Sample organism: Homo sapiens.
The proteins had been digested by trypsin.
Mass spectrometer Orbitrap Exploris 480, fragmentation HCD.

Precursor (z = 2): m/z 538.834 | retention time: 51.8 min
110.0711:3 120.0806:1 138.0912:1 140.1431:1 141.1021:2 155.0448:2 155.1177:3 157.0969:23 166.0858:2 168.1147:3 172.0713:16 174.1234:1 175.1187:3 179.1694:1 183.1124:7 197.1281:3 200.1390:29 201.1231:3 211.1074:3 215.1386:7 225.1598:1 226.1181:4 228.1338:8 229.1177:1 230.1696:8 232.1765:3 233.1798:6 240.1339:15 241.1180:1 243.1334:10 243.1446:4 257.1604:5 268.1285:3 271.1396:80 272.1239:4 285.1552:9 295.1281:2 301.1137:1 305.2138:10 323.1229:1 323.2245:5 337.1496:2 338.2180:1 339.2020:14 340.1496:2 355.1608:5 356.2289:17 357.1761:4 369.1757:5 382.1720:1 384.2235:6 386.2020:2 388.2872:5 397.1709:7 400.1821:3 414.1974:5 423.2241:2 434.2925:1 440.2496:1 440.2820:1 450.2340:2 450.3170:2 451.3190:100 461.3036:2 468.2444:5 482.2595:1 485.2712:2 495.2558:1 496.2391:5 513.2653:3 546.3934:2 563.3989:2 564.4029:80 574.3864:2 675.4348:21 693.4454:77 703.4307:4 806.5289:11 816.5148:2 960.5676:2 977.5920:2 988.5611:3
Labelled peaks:
451.3190  y1+ +K[+304.2071]
564.4029  y2+ +I
693.4454  y3+ +E
806.5289  y4+ +I
977.5920  y6+ +GN
157.0969  b2+ +VG
271.1396  b3+ +N
384.2235  b4+ +I
513.2653  b5+ +E
434.2925  y1-NH3+
546.3934  y2-H2O+
675.4348  y3-H2O+
960.5676  y6-NH3+
495.2558  b5-H2O+
496.2391  b5-NH3+
243.1446  a3+
356.2289  a4+
485.2712  a5+
172.0713  int GN
200.1390  int NI-CO
215.1386  int IE-CO
228.1338  int NI
243.1334  int IE
285.1552  int GNI
357.1761  int NIE
414.1974  int GNIE
305.2138  cleaved tag
Best hit: VGNIEIK[+304.2071]
Certainty: 0.99
Modified residues: a TMTpro tag on K7
Molecular formula: C42[13C]7H86N10[15N]2O14
Backbone bonds with an ion: 6 of 6
Protein: Actin-related protein 2 (ACTR2, P61160)
Position in protein: 47-53
Species: Homo sapiens